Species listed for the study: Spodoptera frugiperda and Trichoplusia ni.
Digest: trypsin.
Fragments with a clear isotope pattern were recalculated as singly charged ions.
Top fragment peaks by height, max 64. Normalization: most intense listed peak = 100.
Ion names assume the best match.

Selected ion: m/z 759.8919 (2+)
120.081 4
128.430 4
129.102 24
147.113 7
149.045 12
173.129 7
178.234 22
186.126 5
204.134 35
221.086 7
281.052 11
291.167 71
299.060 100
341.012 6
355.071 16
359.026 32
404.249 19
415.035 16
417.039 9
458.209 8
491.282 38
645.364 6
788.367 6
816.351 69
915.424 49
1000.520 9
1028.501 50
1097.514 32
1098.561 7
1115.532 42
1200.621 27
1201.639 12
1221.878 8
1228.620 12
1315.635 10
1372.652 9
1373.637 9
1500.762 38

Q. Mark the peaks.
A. 147.11 -> y(1) +K; 204.13 -> y(2) +G; 291.17 -> y(3) +S; 404.25 -> y(4) +L; 491.28 -> y(5) +S; 816.35 -> b(8); 915.42 -> b(9) +V; 458.21 -> b(9)^2; 1028.50 -> b(10) +L; 1115.53 -> b(11) +S; 1228.62 -> b(12) +L; 1315.64 -> b(13) +S; 1372.65 -> b(14) +G; 129.10 -> y(1)-H2O; 1097.51 -> b(11)-H2O; 1200.62 -> a(12)

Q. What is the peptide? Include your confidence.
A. GRDEATGEVLSLSGK
Certainty: 99%
Alternatives: none

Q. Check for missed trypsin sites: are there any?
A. 1 skipped, after R2.